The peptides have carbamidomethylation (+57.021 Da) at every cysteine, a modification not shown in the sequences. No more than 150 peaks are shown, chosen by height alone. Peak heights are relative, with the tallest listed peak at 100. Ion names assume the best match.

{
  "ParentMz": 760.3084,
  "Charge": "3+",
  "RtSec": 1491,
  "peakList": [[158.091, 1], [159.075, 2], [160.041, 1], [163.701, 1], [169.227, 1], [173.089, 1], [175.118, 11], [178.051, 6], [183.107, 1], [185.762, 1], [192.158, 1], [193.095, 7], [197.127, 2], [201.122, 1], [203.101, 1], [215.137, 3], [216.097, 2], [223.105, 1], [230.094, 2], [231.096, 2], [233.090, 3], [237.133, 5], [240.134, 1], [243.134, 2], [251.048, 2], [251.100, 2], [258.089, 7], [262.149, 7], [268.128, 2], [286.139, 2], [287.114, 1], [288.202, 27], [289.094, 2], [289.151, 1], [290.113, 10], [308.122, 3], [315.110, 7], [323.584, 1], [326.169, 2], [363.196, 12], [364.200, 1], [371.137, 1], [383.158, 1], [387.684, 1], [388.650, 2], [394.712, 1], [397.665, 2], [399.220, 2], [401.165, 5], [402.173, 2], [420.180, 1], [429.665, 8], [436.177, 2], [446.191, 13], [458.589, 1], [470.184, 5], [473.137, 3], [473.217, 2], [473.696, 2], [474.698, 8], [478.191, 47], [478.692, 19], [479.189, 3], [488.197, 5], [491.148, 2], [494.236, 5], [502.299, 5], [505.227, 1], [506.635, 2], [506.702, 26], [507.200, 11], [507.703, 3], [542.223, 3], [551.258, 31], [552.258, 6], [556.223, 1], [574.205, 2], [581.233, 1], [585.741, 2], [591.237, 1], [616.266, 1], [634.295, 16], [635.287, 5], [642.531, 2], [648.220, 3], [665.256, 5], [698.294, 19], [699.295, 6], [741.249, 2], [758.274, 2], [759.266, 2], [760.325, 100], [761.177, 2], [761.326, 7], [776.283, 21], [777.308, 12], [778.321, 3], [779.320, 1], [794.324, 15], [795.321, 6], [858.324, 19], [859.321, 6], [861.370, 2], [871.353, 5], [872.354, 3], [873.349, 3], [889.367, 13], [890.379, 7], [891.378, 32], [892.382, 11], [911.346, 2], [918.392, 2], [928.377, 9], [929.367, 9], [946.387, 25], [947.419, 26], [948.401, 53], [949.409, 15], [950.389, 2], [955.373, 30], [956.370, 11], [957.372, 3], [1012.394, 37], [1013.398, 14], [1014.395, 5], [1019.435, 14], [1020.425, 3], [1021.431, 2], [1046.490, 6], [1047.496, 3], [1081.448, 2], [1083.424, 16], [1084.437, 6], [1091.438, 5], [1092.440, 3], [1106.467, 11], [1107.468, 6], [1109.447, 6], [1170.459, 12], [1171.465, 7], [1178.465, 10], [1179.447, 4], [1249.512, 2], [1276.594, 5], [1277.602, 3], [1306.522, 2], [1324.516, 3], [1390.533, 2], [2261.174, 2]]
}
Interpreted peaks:
175.118: y1 +R
262.149: y2 +S
363.196: y3 +T
494.236: y4 +M
551.258: y5 +G
698.294: y6 +M[Oxidation]
858.324: y7 +C
429.665: y7++
955.373: y8 +P
478.191: y8++
1012.394: y9 +G
506.702: y9++
1083.424: y10 +A
542.223: y10++
1170.459: y11 +S
585.741: y11++
1390.533: y13 +GY
286.139: b2 +[Formyl]-KE
401.165: b3 +D
488.197: b4 +S
648.220: b5 +C
776.283: b6 +Q
388.650: b6++
889.367: b7 +L
946.387: b8 +G
473.696: b8++
1109.447: b9 +Y
158.091: y1-NH3
634.295: y6-CH4SO
794.324: y7-CH4SO
397.665: y7-CH4SO++
891.378: y8-CH4SO
446.191: y8-CH4SO++
948.401: y9-CH4SO
474.698: y9-CH4SO++
1019.435: y10-CH4SO
1106.467: y11-CH4SO
268.128: b2-H2O
383.158: b3-H2O
470.184: b4-H2O
758.274: b6-H2O
871.353: b7-H2O
436.177: b7-H2O++
928.377: b8-H2O
929.367: b8-NH3
1091.438: b9-H2O
1178.465: b10-H2O
1179.447: b10-NH3
1249.512: b11-H2O
1306.522: b12-H2O
861.370: a7
918.392: a8
1081.448: a9
159.075: internal-SA
216.097: internal-SAG
223.105: internal-YS-CO
230.094: internal-PC-CO
233.090: internal-YS-H2O
251.100: internal-YS
258.089: internal-PC
289.094: internal-CQ
290.113: internal-GMT
308.122: internal-GYS
315.110: internal-GPC
364.200: y3 iso1
478.692: y8++ iso1
479.189: y8++ iso2
507.200: y9++ iso1
507.703: y9++ iso2
552.258: y5 iso1
699.295: y6 iso1
795.321: y7-CH4SO iso1
859.321: y7 iso1
872.354: b7-H2O iso1
892.382: y8-CH4SO iso1
949.409: y9-CH4SO iso1
956.370: y8 iso1
957.372: y8 iso2
1013.398: y9 iso1
1014.395: y9 iso2
1084.437: y10 iso1
1092.440: b9-H2O iso1
1107.468: y11-CH4SO iso1
1171.465: y11 iso1
Call: [Formyl]-KEDSCQLGYSAGPCM[Oxidation]GMTSR, 90%
Precursor error: -3.9 ppm; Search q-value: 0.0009; Source protein: Protein AMBP (AMBP, P02760); Position in protein: 227-246; Measured neutral mass: 2277.903 Da; Order not shown by the fragments: K1-E2

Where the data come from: The sample material stems from Homo sapiens. Sample conditions: material: urine; time: within 72 hours of birth; extract: MStern Blotting tryptic digest. Digest: trypsin. Instrument: Q Exactive (fragmentation by HCD).